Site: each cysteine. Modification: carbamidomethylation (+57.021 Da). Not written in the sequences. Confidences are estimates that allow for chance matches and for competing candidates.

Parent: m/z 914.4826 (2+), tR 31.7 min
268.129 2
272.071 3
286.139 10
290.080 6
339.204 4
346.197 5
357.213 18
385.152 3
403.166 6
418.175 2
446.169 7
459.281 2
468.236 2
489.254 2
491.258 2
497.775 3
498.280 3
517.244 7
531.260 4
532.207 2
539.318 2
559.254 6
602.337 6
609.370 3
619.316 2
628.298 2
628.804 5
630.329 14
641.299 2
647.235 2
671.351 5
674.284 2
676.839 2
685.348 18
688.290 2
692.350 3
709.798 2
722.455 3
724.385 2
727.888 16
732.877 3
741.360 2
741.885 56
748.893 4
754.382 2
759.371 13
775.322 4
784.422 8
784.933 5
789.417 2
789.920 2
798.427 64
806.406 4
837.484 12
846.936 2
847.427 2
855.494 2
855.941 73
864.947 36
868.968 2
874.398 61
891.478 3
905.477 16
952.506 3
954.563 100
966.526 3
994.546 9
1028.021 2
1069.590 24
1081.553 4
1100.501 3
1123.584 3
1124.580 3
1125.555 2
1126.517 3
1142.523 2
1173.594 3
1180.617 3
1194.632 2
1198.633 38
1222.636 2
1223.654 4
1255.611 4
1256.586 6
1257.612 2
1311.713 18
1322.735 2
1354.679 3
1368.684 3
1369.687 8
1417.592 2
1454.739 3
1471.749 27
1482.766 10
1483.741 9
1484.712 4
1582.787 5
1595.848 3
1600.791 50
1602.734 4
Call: VKECIEDPERLLLDV [99%]
Mods: only the fixed ones
Monoisotopic mass: 1826.9448 Da
Matched intensity: 78%
Cleavages seen: 13 of 14
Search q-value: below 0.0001
From protein: Dihydrolipoyllysine-residue succinyltransferase component of 2-oxoglutarate dehydrogenase complex (sucB, Q1CZK2)
Order taken from the database: P8-E9
Assigned peaks: 272.071 = int EC-H2O | 290.080 = int EC | 339.204 = b3-H2O+ | 346.197 = y3+ | 357.213 = b3+ | 385.152 = int ECI-H2O | 403.166 = int ECI | 418.175 = int KEC | 459.281 = y4+ | 517.244 = b4+ | 531.260 = int KECI | 532.207 = int ECIE | 602.337 = a5+ | 609.370 = int PERLL | 628.804 = b10++ | 630.329 = b5+ | 685.348 = b11++ | 722.455 = int PERLLL | 732.877 = b12-H2O++ | 741.360 = b6-H2O+ | 741.885 = b12++ | 759.371 = b6+ | 789.417 = b13-H2O++ | 789.920 = b13-NH3++ | 798.427 = b13++ | 846.936 = b14-H2O++ | 847.427 = b14-NH3++ | 855.941 = b14++ | 864.947 = y14++ | 874.398 = b7+ | 905.477 = precursor-H2O++ | 954.563 = y8+ | 1069.590 = y9+ | 1100.501 = b9+ | 1180.617 = y10-H2O+ | 1198.633 = y10+ | 1256.586 = b10+ | 1311.713 = y11+ | 1369.687 = b11+ | 1471.749 = y12+ | 1482.766 = b12+ | 1582.787 = y13-H2O+ | 1595.848 = b13+ | 1600.791 = y13+

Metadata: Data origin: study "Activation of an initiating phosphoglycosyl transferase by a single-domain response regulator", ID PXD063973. The specimen is from Myxococcus xanthus DK 1622. The sample: strain: DK1622 background; material: cells. Digested with trypsin. Fragmentation by HCD; spectra measured on Orbitrap Exploris 480.